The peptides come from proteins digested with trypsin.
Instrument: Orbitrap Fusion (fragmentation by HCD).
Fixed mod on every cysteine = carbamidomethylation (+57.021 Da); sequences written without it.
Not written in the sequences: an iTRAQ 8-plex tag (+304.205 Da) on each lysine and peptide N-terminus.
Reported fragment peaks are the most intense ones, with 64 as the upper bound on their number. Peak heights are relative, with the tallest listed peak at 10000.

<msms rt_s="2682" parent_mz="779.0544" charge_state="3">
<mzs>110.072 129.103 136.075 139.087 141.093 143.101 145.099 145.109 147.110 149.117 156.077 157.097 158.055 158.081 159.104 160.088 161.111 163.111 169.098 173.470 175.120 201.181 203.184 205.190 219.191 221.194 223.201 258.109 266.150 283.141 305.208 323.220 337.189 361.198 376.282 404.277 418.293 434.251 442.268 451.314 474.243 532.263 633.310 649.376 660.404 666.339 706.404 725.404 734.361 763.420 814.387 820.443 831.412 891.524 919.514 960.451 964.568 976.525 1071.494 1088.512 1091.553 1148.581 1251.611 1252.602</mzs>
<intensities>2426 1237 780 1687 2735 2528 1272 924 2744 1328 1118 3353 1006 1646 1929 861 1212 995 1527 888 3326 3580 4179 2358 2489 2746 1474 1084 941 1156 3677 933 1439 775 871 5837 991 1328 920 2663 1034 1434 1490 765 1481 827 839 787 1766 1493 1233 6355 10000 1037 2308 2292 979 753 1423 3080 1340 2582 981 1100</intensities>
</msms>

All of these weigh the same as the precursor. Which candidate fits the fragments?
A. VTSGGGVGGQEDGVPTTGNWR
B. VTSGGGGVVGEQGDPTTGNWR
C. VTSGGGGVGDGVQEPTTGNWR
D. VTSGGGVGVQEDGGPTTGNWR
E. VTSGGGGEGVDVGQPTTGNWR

C

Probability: 0.99
Fragment matches:
* 129.103 = int(GV-28)
* 157.097 = int(GV)
* 175.120 = y1
* 258.109 = int(QE)
* 361.198 = y2
* 376.282 = a1
* 404.277 = b1
* 532.263 = y4
* 633.310 = y5
* 649.376 = b4
* 706.404 = b5
* 734.361 = y6
* 763.420 = b6
* 814.387 = y7-17
* 820.443 = b7
* 831.412 = y7
* 891.524 = a8
* 919.514 = b8
* 960.451 = y8
* 976.525 = b9
* 1071.494 = y9-17
* 1088.512 = y9
* 1091.553 = b10
* 1148.581 = b11